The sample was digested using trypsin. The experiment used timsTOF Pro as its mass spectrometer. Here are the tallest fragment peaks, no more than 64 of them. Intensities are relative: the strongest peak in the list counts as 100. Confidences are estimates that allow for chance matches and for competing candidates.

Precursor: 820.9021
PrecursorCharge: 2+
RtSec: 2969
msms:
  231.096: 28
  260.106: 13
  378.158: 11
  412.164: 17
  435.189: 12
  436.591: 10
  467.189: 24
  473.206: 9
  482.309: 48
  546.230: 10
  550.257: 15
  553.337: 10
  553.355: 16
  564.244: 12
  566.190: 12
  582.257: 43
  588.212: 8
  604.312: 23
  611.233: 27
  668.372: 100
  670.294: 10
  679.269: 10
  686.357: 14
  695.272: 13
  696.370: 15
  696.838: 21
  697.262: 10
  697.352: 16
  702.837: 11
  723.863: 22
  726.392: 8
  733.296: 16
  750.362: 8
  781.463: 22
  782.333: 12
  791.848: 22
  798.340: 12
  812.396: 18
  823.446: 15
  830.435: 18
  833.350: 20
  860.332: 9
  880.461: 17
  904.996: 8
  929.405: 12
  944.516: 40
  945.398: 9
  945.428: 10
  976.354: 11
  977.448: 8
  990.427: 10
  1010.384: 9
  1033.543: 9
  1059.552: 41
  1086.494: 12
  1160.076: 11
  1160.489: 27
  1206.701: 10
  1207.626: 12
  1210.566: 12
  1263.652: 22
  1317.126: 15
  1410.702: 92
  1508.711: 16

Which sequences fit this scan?
TEFGFDYLDAPPLR
ID confidence: 99%

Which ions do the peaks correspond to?
231.096: b2 | 378.158: b3 | 435.189: b4 | 467.189: internal-FGFD | 482.309: y4 | 553.337: y5 | 564.244: b5-H2O | 582.257: b5 | 668.372: y6 | 679.269: b6-H2O | 696.838: y12-H2O++ | 697.352: y12-NH3++ | 781.463: y7 | 812.396: precursor-NH3++ | 860.332: b7 | 944.516: y8 | 1059.552: y9 | 1263.652: y11 | 1410.702: y12